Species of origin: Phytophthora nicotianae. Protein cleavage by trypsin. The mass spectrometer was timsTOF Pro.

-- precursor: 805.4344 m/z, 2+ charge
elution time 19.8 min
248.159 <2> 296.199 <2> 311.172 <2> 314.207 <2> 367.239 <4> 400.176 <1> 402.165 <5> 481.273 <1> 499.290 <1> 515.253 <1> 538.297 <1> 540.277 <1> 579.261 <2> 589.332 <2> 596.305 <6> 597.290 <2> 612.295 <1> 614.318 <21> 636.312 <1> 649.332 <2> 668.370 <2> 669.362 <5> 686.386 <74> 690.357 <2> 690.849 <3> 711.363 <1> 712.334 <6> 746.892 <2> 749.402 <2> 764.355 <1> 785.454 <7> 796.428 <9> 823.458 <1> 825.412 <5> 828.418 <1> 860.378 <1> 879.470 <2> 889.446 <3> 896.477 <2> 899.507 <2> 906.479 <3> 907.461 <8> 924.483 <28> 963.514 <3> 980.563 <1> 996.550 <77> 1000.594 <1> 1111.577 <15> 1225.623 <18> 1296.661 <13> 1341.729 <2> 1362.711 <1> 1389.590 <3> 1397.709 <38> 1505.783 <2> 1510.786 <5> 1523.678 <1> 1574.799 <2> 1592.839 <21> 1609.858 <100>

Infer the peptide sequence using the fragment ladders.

For precursor m/z 805.4344 and charge 2+: neutral mass 1608.854 Da.

y series (read from the C-terminus; start 19.018, water plus a proton):
y2 248.159: +229.141 = a gap (could be K + T, in either order)
y ion 589.332: +341.173 = a gap (residues unknown)
y ion 686.386: +97.054 = P
y ion 785.454: +99.068 = V
y ion 899.507: +114.053 = N
y ion 996.550: +97.043 = P
y ion 1111.577: +115.027 = D
y ion 1225.623: +114.046 = N
y ion 1296.661: +71.038 = A
y ion 1397.709: +101.048 = T
y ion 1510.786: +113.077 = L/I
The last y ion falls 99.08 short of MH+, which corresponds to V

b-ion ladder, read starting at the N-terminus, from a single proton (1.007):
b ion 314.207: +313.200 = a gap (residues unknown)
b ion 499.290: +185.083 = a gap (could be A + N, or G + Q, in either order)
b ion 614.318: +115.028 = D
b ion 711.363: +97.045 = P
b ion 825.412: +114.049 = N
b ion 924.483: +99.071 = V
b ion 1362.711: +438.228 = a gap (residues unknown)
From the last b ion to the whole peptide (MH+, less water): 229.14 = a gap (could be K + T, in either order)

From these steps alone: VLTANDPNVP<341.173><229.141>. Leu and Ile weigh the same, so both are written L.

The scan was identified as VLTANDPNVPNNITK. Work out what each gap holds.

NNI accounts for the 341.173 gap (calc. 341.170).
TK accounts for the 229.141 gap (calc. 229.143).
Total: 1608.847 Da calculated, 1608.854 Da from the precursor.

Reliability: 99%
Assigned peaks:
m/z 1609.86: p
m/z 996.55: y9
m/z 686.39: y6
m/z 1397.71: y13
m/z 924.48: b9
m/z 614.32: b6
m/z 1225.62: y11
m/z 1111.58: y10
m/z 1296.66: y12
m/z 796.43: p-H2O++
m/z 907.46: b9-NH3
m/z 785.45: y7
m/z 596.31: b6-H2O
m/z 669.36: y6-NH3
m/z 402.17: internal-TAND
m/z 1510.79: y14
m/z 825.41: b8
m/z 367.24: b4-H2O
m/z 690.85: y13-NH3++
m/z 906.48: b9-H2O
m/z 248.16: y2
m/z 668.37: y6-H2O
m/z 899.51: y8
m/z 296.20: b3-H2O
m/z 597.29: b6-NH3
m/z 314.21: b3
m/z 589.33: y5
m/z 746.89: y14-H2O++
m/z 690.36: y13-H2O++
m/z 311.17: internal-PNV
m/z 711.36: b7
m/z 481.27: b5-H2O
m/z 499.29: b5
m/z 540.28: internal-PNNIT
m/z 636.31: internal-PNVPNN
m/z 1362.71: b13